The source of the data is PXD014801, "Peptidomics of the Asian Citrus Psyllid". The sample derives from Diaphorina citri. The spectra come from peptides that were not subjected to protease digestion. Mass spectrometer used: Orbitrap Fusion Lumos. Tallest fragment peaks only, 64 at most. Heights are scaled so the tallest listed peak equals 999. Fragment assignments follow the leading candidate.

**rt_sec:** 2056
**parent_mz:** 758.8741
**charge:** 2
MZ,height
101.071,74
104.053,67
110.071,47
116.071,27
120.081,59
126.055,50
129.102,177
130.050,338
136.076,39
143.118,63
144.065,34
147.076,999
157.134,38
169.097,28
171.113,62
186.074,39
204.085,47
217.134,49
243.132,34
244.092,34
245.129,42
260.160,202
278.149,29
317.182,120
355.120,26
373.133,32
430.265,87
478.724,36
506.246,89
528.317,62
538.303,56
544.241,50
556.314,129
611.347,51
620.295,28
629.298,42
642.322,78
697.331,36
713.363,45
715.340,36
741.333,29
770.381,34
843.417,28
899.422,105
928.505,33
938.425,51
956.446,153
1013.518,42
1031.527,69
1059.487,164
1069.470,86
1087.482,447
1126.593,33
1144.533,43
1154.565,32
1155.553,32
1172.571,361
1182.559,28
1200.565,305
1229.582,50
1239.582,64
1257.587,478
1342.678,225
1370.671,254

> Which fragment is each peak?
- 147.076: y1
- 260.160: y2
- 317.182: y3
- 430.265: y4
- 1031.527: y10
- 373.133: b3
- 642.322: b5
- 713.363: b6
- 770.381: b7
- 899.422: b8
- 956.446: b9
- 478.724: b9++
- 1087.482: b10
- 544.241: b10++
- 1200.565: b11
- 1257.587: b12
- 629.298: b12++
- 1370.671: b13
- 130.050: y1-NH3
- 243.132: y2-NH3
- 1013.518: y10-H2O
- 1126.593: y11-H2O
- 355.120: b3-H2O
- 938.425: b9-H2O
- 1069.470: b10-H2O
- 1182.559: b11-H2O
- 1239.582: b12-H2O
- 620.295: b12-H2O++
- 1059.487: a10
- 1172.571: a11
- 1342.678: a13
- 143.118: IG-CO internal
- 171.113: IG internal
- 244.092: DQ internal
- 101.071: Q immonium
- 104.053: M immonium

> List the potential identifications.
* EDQLRAGEGMIGLQ	secure, 99%

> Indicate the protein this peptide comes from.
LOW QUALITY PROTEIN: muscle-specific protein 20-like (LOC103519993, A0A3Q0JF18), residues 129 to 142 (other genes whose proteins hold it: 1).

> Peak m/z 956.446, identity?
The ion observed at m/z 956.446 is b9. It represents the first 9 residues (EDQLRAGEG), charge 1+.